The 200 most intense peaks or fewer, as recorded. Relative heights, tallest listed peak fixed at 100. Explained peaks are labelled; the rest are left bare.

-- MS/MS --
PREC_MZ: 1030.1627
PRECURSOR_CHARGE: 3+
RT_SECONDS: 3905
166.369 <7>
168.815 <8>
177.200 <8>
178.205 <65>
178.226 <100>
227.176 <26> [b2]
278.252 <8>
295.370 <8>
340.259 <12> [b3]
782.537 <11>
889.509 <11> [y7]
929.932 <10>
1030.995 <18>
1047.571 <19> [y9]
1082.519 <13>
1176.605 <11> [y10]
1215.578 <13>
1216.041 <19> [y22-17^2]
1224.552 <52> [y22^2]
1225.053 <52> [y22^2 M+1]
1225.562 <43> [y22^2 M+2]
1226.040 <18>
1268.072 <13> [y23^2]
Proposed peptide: ILLVDSPGMGNADDEQQEEGTSSK[+114.0429]QVVK
P(correct): 85%
Could also be: none in contention
Cleavages seen: 7 of 27 | Protein match: General transcription factor 3C polypeptide 4 (GTF3C4, Q9UKN8) | Residues: 606-633 | Species: Homo sapiens | Precursor neutral mass: 3087.466 Da

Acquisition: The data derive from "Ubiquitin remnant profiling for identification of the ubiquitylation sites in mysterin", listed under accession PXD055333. Biological source: Homo sapiens. Recorded for this sample: strain: HEK293T; material: cells; genotype: mysterin RING finger mutant (H4014N) overexpression; extract: K-ε-GG ubiquitin remnant peptide enrichment. Protein digestion was performed with trypsin. Acquired on Orbitrap Fusion Lumos with HCD.